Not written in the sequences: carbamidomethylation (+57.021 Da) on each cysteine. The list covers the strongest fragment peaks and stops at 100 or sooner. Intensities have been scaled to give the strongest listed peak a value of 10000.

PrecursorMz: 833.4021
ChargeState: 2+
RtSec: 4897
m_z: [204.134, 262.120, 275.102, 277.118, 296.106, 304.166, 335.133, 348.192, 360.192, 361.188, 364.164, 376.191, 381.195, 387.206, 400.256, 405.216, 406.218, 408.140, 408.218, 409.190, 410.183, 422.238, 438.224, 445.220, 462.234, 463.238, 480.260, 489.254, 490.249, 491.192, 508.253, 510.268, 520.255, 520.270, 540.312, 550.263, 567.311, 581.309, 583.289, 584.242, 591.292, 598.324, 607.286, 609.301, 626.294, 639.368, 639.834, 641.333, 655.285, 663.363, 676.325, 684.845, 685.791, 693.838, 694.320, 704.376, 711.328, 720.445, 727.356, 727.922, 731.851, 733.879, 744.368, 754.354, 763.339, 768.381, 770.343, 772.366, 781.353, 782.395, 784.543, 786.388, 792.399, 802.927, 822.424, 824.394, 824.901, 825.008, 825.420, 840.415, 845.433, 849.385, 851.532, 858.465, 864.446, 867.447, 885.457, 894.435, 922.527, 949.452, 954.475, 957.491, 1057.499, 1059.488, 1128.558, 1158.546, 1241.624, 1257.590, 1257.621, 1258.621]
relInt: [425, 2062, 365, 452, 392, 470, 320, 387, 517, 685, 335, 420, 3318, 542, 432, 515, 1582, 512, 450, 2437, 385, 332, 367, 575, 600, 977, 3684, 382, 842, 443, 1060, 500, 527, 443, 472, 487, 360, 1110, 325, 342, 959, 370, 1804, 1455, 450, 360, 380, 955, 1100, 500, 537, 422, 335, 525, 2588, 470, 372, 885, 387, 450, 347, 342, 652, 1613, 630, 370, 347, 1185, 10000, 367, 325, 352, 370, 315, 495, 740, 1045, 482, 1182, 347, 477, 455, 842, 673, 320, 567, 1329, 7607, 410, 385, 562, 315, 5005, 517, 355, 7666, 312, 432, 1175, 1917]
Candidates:
1. GFGFVTYLSSSMVDR (confidence 99%)
Formula: C75H112N18O23S
Mass error: +1.7 ppm
Explained intensity: 64%
Stretches of unproven order: G1-G3, M12-R15
Assignments:
y(7) 781.353
y(10) 1158.546
y(8) 894.435
y(9) 1057.499
a(5) 480.260
a(4) 381.195
y(6) 694.320
b(4) 409.190
b(3) 262.120
y(5) 607.286
b(7)-H2O 754.354
b(6) 609.301
b(8) 885.457
b(7) 772.366
y(11) 1257.621
a(6) 581.309
b(5) 508.253
p-H2O++ iso1 824.901
b(6)-H2O 591.292
b(5)-H2O 490.249
p-H2O++ 824.394
a(7) 744.368
y(7)-H2O 763.339
b(8)-H2O 867.447
b(9)-H2O 954.475
y(4) 520.255
y(12)-H2O++ 693.838
internal GFVT 405.216
internal GFV 304.166
internal FVT 348.192

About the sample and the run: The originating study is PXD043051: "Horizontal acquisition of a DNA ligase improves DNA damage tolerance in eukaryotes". Species: Adineta vaga. Experimental condition: material: whole animal soluble protein extract. Proteins were subjected to digestion with trypsin. These spectra were measured on timsTOF Pro.